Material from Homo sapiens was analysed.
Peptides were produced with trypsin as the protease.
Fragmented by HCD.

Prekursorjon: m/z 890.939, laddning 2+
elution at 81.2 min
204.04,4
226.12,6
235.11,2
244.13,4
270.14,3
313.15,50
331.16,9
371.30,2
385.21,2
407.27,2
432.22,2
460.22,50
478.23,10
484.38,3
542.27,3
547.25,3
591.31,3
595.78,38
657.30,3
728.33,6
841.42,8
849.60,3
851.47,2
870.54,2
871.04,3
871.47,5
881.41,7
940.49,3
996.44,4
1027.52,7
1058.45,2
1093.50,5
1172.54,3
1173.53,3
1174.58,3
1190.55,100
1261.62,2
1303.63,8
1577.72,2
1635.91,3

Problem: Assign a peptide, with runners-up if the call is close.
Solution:
1) (carb)-SISFIPPDGEFELMR: high

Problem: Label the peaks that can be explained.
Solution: 1190.55 [y10], 460.22 [b4-H2O], 313.15 [b3-H2O], 595.78 [y10 2+], 478.23 [b4], 331.16 [b3], 1303.63 [y11], 881.41 [y7], 226.12 [b2-H2O], 1093.50 [y9], 996.44 [y8], 244.13 [b2], 1173.53 [y10-NH3], 1172.54 [y10-H2O], 547.25 [y9 2+], 591.31 [b5], 235.11 [int(SF)]

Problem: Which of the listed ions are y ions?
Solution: y7, y8, y9, y10 and y11.